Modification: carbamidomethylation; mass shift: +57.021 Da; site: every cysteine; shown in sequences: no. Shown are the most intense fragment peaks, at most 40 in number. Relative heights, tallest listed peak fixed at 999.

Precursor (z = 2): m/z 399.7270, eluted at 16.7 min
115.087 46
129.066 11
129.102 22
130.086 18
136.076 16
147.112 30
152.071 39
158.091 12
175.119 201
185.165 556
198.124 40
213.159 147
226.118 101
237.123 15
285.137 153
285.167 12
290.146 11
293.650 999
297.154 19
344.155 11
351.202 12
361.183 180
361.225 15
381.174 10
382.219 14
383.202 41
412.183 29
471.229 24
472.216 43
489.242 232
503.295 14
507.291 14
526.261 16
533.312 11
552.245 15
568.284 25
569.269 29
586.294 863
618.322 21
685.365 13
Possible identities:
1) IVPQADR: very strong, 99%
Formula: C34H59N11O11; Calculated monoisotopic mass: 797.4396 Da; Bonds covered: 6 of 6; From protein: Uncharacterized protein (AXG93_3017s1260, A0A176WJJ2); Precursor neutral mass: 797.439 Da
Ion assignments:
y5^2 293.65
y5 586.29
a2 185.17
y4 489.24
y1 175.12
y3 361.18
y5-17^2 285.14
b2 213.16
int(PQ) 226.12
y4-17 472.22
int(PQ-28) 198.12
int(PQAD) 412.18
y5-17 569.27
y5-18 568.28
y4-18 471.23
int(PQA) 297.15
y6 685.37
y1-17 158.09
y2 290.15
y3-17 344.16

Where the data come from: Taxon: Marchantia polymorpha. The sample: run type: fraction series; material: thallus with rhizoids; pooled conditions: Tak-1, Tak-2, Mpfer-1, Mpmri-1; extract: strong cation exchange fractionation; fraction: SCX fraction 6. enzyme=trypsin. MS/MS on Q Exactive Plus, fragmentation by HCD.